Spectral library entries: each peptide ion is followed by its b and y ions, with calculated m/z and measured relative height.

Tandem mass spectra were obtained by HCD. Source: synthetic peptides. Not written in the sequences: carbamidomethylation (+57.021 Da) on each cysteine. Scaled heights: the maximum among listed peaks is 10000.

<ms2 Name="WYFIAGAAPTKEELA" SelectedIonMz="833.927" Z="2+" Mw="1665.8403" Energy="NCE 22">
<mz>203.139 332.182 350.150 461.224 497.218 589.319 610.302 659.356 668.340 681.340 732.862 738.361 787.420 789.404 809.398 858.457 880.435 929.494 986.515 1057.552 1170.636 1317.705 1335.673 1464.716</mz>
<h>3201 400 4399 500 4900 600 1899 700 1200 2700 10000 700 7598 7402 2800 4600 4399 1000 7798 6401 1899 2800 800 3000</h>
<ann>"y2" "y3" "b2" "y4" "b3" "y5" "b4" "y13²⁺" "b12²⁺" "b5" "b13²⁺" "b6" "y7" "b14²⁺" "b7" "y8" "b8" "y9" "y10" "y11" "y12" "y13" "b12" "b13"</ann>
</ms2>

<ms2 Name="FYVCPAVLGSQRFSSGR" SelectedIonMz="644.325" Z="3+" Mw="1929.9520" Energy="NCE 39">
<mz>175.119 232.140 311.139 319.172 406.204 410.207 462.736 491.247 547.789 553.273 597.323 632.841 681.368 761.383 810.917 892.449 981.486 1094.570 1361.728</mz>
<h>2500 200 4700 200 500 600 300 700 1100 700 1100 1700 10000 4399 3000 300 300 300 200</h>
<ann>"y1" "y2" "b2" "y3" "y4" "b3" "y8²⁺" "y9²⁺" "y10²⁺" "y5" "y11²⁺" "y12²⁺" "y13²⁺" "y14²⁺" "y15²⁺" "y16²⁺" "y9" "y10" "y13"</ann>
</ms2>

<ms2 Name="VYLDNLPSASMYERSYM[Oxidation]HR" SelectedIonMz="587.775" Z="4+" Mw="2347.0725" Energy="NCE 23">
<mz>175.119 263.139 376.223 459.201 491.250 544.242 579.261 605.293 644.782 688.298 695.988 718.377 723.816 725.328 750.342 767.332 815.859 929.422 986.936</mz>
<h>200 1400 300 100 100 6802 800 3201 500 1400 300 1300 1000 300 300 2500 10000 100 100</h>
<ann>"y1" "b2" "b3" "y10³⁺" "b4" "y13³⁺" "y8²⁺" "b5" "y9²⁺" "y10²⁺" "y17³⁺" "b6" "y11²⁺" "b18³⁺" "y18³⁺" "y12²⁺" "y13²⁺" "y15²⁺" "y16²⁺"</ann>
</ms2>

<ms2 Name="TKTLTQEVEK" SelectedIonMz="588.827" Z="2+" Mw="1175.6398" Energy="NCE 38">
<mz>147.113 230.150 276.155 331.198 375.224 504.266 632.325 733.373 802.430 846.457 947.504</mz>
<h>7900 9302 2200 2400 3701 2400 3000 6699 1300 4399 10000</h>
<ann>"y1" "b2" "y2" "b3" "y3" "y4" "y5" "y6" "b7" "y7" "y8"</ann>
</ms2>

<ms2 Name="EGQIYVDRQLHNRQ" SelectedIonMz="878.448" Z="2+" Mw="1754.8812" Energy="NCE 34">
<mz>315.130 417.220 428.214 476.265 554.279 667.363 795.422 805.413 813.927 1202.616 1339.675</mz>
<h>4375 1250 625 10000 1250 1250 1250 4375 3750 1250 625</h>
<ann>"b3" "y3" "b4" "y7²⁺" "y4" "y5" "y6" "b13²⁺" "y13²⁺" "b10" "b11"</ann>
</ms2>

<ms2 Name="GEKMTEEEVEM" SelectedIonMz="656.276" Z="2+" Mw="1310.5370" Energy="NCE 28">
<mz>150.058 187.071 279.101 315.166 378.169 403.173 446.207 467.695 507.212 517.229 547.254 581.750 676.297 805.340 934.382 1033.451 1125.480 1162.493</mz>
<h>10000 816 5103 612 1224 408 1428 2654 408 1021 1632 408 2041 2449 8979 8369 408 3674</h>
<ann>"y1" "b2" "y2" "b3" "y3" "b7²⁺" "b4" "b8²⁺" "y4" "b9²⁺" "b5" "b10²⁺" "b6" "b7" "b8" "b9" "y9" "b10"</ann>
</ms2>

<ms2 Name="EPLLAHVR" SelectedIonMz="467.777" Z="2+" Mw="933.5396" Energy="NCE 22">
<mz>175.119 227.103 241.645 274.187 298.187 340.187 354.729 403.256 411.246 453.271 482.283 595.367 708.452</mz>
<h>1500 400 400 1500 1600 300 2400 2300 5200 500 10000 3301 2400</h>
<ann>"y1" "b2" "y4²⁺" "y2" "y5²⁺" "b3" "y6²⁺" "y7²⁺" "y3" "b4" "y4" "y5" "y6"</ann>
</ms2>

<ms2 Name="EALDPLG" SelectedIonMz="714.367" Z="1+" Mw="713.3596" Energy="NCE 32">
<mz>189.123 201.087 286.176 314.171 401.203 429.198 526.251</mz>
<h>700 1300 10000 300 1400 700 500</h>
<ann>"y2" "b2" "y3" "b3" "y4" "b4" "b5"</ann>
</ms2>

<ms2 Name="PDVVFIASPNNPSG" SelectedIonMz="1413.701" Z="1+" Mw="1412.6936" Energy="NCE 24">
<mz>260.124 312.155 374.167 411.224 558.292 585.263 671.376 672.295 742.413 743.332 829.445 856.416 926.498 1003.484 1040.541 1102.553 1154.584 1251.637 1338.669</mz>
<h>300 700 300 900 1700 9702 2400 10000 3701 5200 7998 1801 300 1801 1200 400 8799 500 1801</h>
<ann>"y3" "b3" "y4" "b4" "b5" "y6" "b6" "y7" "b7" "y8" "b8" "y9" "b9" "y10" "b10" "y11" "b11" "b12" "b13"</ann>
</ms2>

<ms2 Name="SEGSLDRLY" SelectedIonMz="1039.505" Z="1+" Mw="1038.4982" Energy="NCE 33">
<mz>217.082 274.103 295.165 361.135 451.266 474.219 566.293 589.246 679.377 745.348 766.409 823.431 858.432 952.473</mz>
<h>700 400 400 1100 10000 400 500 700 300 5200 300 7798 1700 200</h>
<ann>"b2" "b3" "y2" "b4" "y3" "b5" "y4" "b6" "y5" "b7" "y6" "y7" "b8" "y8"</ann>
</ms2>

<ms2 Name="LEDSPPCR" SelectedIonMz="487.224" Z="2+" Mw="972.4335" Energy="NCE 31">
<mz>175.119 243.134 265.131 335.150 358.161 432.202 445.193 529.255 616.287 731.314 860.357</mz>
<h>400 3899 1100 100 1100 1500 400 5098 5898 10000 2500</h>
<ann>"y1" "b2" "y4²⁺" "y2" "b3" "y3" "b4" "y4" "y5" "y6" "y7"</ann>
</ms2>

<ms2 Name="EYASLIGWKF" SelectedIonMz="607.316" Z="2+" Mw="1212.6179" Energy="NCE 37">
<mz>166.086 293.113 294.181 364.150 451.182 480.261 537.282 564.266 650.366 763.450 850.482 921.519</mz>
<h>1300 2400 10000 400 200 1500 4500 100 2800 800 1500 1500</h>
<ann>"y1" "b2" "y2" "b3" "b4" "y3" "y4" "b5" "y5" "y6" "y7" "y8"</ann>
</ms2>

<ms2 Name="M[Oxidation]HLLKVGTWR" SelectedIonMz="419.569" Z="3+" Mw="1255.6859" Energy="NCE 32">
<mz>175.119 285.102 309.672 361.198 369.720 373.719 398.186 398.231 430.261 462.246 486.803 511.270 519.267 555.333 618.336 639.365 746.431 859.515 972.599</mz>
<h>1500 2200 100 900 200 800 2900 600 500 1100 600 1100 10000 400 3799 200 900 500 100</h>
<ann>"y1" "b2" "y5²⁺" "y2" "b6²⁺" "y6²⁺" "b3" "b7²⁺" "y7²⁺" "y3" "y8²⁺" "b4" "y4" "y9²⁺" "y5" "b5" "y6" "y7" "y8"</ann>
</ms2>

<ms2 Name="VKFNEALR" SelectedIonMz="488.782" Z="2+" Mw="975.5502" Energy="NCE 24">
<mz>175.119 228.171 288.203 359.240 375.239 439.248 488.283 489.282 602.326 749.394 877.489</mz>
<h>300 1500 100 300 400 4099 500 3799 1500 10000 300</h>
<ann>"y1" "b2" "y2" "y3" "b3" "y7²⁺" "y4" "b4" "y5" "y6" "y7"</ann>
</ms2>